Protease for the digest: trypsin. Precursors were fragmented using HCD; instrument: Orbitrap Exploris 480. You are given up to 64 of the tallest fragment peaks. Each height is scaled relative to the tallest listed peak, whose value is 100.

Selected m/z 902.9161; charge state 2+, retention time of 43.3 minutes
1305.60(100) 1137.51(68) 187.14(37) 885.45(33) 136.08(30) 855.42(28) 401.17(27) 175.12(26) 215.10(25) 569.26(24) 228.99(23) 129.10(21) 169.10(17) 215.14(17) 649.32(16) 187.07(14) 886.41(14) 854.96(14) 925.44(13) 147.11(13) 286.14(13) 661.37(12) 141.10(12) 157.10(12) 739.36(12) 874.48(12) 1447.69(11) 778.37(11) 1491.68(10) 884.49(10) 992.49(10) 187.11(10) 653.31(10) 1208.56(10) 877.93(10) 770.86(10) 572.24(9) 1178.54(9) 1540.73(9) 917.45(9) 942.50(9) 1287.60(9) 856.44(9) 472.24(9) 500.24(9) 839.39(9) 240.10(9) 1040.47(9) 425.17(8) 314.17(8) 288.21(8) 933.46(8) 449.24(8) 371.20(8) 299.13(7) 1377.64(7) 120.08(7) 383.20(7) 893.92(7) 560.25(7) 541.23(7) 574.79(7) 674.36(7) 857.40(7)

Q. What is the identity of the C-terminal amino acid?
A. The residue is lysine (K).

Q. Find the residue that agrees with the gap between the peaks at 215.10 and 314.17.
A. The match is valine (V): gap 99.07, residue mass 99.07.

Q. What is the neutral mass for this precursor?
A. Neutral mass: 1803.818 Da; formula: (m/z − 1.00728) × 2.

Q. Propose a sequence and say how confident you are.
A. VDVGQ[Deamidated]PAPDFEAEGSTGK (prob. 99%)

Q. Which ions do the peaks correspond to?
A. y13 = 1305.60; y11 = 1137.51; int. DVGQ[Deamidated] = 401.17; b2 = 215.10; y11²⁺ = 569.26; y1-H2O = 129.10; y7 = 649.32; y9 = 925.44; y1 = 147.11; int. VGQ[Deamidated] = 286.14; y8 = 778.37; y15 = 1491.68; a2 = 187.11; y13²⁺ = 653.31; y12 = 1208.56; y13-H2O = 1287.60; a5 = 472.24; b5 = 500.24; y10 = 1040.47; b3 = 314.17; y5 = 449.24; b4 = 371.20; immonium F = 120.08; prec-H2O²⁺ = 893.92; y11-H2O²⁺ = 560.25

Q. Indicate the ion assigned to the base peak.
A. m/z 1305.60 is due to y13, that is, the last 13 residues (PAPDFEAEGSTGK), charge 1+.

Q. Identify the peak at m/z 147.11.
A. The m/z 147.11 peak is y1, meaning the last residue (K), charge 1+.